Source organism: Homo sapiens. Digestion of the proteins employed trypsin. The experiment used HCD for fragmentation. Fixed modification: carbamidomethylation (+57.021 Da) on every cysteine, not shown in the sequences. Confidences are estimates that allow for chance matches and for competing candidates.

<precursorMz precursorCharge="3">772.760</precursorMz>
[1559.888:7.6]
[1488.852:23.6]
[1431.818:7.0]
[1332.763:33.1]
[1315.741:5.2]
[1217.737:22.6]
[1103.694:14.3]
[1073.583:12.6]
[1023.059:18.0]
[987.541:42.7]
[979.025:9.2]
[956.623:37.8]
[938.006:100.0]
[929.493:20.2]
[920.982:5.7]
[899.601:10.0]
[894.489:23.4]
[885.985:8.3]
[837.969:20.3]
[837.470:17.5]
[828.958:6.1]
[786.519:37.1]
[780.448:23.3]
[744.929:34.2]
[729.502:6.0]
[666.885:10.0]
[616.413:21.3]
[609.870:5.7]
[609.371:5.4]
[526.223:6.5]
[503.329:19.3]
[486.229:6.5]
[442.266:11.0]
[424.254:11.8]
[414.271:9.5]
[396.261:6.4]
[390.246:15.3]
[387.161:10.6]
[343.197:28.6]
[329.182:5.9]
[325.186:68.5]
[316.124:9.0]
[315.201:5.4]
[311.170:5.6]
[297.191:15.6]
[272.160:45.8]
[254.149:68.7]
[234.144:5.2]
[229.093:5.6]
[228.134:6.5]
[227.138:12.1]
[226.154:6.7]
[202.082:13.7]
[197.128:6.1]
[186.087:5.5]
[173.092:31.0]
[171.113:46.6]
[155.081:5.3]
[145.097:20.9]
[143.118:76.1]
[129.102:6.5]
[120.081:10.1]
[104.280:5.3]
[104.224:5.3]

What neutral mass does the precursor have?
Neutral mass: 2315.258 Da; formula: (m/z − 1.00728) × 3.

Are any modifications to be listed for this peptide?
No modification to report.

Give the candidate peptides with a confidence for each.
GLTAVSNNAGVDNFGLGLLLRSK (0.99)

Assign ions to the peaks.
y2 = 234.144, y3 = 390.246, y4 = 503.329, y5 = 616.413, y6 = 729.502, y7 = 786.519, y8 = 899.601, y9 = 956.623, y10 = 1103.694, y11 = 1217.737, y11²⁺ = 609.371, y12 = 1332.763, y12²⁺ = 666.885, y13 = 1431.818, y14 = 1488.852, y14²⁺ = 744.929, y15 = 1559.888, y15²⁺ = 780.448, y16²⁺ = 837.470, y17²⁺ = 894.489, y18²⁺ = 938.006, y19²⁺ = 987.541, y20²⁺ = 1023.059, y21²⁺ = 1073.583, b2 = 171.113, b3 = 272.160, b4 = 343.197, b5 = 442.266, y1-H2O = 129.102, y12-NH3 = 1315.741, y16-NH3²⁺ = 828.958, y17-NH3²⁺ = 885.985, y18-NH3²⁺ = 929.493, y19-NH3²⁺ = 979.025, b3-H2O = 254.149, b4-H2O = 325.186, b5-H2O = 424.254, a2 = 143.118, a4 = 315.201, a5 = 414.271, int TA-CO = 145.097, int TA-H2O = 155.081, int TA = 173.092, int NA = 186.087, int SN = 202.082, int AGV = 228.134, int NN = 229.093, int SNN = 316.124, int SNNA = 387.161, imm(F) = 120.081, y11²⁺ M+1 = 609.870, y16²⁺ M+1 = 837.969